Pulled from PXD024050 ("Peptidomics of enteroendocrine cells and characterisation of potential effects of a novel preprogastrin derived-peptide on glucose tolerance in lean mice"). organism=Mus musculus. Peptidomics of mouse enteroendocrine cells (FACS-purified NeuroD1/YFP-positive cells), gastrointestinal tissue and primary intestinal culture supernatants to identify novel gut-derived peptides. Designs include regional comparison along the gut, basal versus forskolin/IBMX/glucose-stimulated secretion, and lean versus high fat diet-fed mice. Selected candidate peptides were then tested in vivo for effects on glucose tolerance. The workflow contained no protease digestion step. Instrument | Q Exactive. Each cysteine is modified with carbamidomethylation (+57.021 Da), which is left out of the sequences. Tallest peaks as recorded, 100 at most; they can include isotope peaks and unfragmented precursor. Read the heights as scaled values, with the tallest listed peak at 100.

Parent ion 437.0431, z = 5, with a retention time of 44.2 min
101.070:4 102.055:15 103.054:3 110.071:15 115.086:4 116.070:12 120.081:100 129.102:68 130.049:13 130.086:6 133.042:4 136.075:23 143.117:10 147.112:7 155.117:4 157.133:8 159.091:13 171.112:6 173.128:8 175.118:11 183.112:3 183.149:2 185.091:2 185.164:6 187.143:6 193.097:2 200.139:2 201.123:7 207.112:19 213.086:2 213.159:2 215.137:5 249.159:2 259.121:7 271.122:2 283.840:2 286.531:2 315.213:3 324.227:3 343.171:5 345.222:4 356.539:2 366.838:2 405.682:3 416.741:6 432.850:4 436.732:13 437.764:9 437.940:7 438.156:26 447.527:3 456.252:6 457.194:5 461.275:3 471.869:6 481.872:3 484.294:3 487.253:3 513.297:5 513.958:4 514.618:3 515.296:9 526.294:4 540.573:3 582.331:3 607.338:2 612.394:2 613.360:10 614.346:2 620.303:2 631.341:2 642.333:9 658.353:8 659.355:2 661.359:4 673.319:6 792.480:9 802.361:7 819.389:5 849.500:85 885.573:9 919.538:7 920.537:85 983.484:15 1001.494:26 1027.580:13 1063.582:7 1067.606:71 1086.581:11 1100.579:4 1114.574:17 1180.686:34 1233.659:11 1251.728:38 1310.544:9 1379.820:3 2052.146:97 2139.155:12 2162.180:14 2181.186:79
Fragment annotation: a1 102.055; immonium F 120.081; b1 130.049; immonium C(cam) 133.042; immonium Y 136.075; int GL-CO 143.117; immonium W 159.091; int GL 171.112; y1 175.118; int KA 200.139; y7³⁺ 283.840; y5²⁺ 315.213; b3 343.171; y3 345.222; y9³⁺ 356.539; y7-NH3²⁺ 416.741; b4 456.252; y4-NH3 484.294; y13³⁺ 513.958; y10-NH3²⁺ 582.331; y5-NH3 612.394; b5 642.333; y6 792.480; b6 802.361; y7 849.500; y8 920.537; b8-H2O 983.484; b8 1001.494; y9 1067.606; a9 1086.581; b9 1114.574; y10 1180.686; y11 1251.728; y12 1379.820; y17 2052.146; p 2181.186
Putative IDs:
* (ac)-SGRLWCKAIFAGYKRGLR (prob. 0.99)
Theoretical neutral mass: 2180.1789 Da; Error: +0.1 ppm; Matched intensity: 65%; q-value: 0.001; Protein: Large ribosomal subunit protein eL33 (Rpl35a, O55142); Location: 2-19; Observed mass: 2180.179 Da; Residues whose order the peaks leave open: G2-R3, K14-R15, G16-L17